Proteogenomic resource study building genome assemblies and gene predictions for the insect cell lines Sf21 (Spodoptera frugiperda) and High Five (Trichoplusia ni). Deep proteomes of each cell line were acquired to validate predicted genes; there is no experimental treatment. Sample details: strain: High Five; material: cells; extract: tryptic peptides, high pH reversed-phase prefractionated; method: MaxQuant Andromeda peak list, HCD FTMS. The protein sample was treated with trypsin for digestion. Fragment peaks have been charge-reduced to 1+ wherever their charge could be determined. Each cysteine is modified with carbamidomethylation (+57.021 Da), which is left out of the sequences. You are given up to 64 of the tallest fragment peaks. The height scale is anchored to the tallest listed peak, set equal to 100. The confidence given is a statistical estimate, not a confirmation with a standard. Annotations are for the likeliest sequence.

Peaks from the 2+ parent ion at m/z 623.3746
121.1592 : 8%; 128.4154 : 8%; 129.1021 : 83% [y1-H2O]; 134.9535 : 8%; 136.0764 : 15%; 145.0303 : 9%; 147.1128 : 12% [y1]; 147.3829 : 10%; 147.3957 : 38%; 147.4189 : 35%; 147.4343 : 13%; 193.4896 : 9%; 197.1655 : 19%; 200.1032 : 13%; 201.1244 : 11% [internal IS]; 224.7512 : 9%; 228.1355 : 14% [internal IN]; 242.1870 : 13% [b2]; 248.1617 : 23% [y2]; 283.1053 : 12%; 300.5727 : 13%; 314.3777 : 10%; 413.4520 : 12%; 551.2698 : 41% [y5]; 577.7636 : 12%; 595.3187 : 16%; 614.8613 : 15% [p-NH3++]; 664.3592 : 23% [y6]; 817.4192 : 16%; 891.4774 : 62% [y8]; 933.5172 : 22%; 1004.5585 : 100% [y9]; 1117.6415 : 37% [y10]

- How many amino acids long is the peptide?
  11 amino acid residues.

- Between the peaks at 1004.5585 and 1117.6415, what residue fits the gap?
  With a residue mass of 113.0841, leucine or isoleucine (L/I) matches the gap of 113.0830.

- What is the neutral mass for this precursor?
  With 1.00728 as the proton mass, (m/z − 1.00728) × 2 = 1244.735 Da.

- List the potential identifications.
  KLINLISSETK, probability 0.99

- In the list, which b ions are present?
  b2.

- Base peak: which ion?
  m/z 1004.5585 represents y9, namely the last 9 residues (INLISSETK), charge 1+.

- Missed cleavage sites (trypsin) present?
  The number of missed sites is 1: after K1.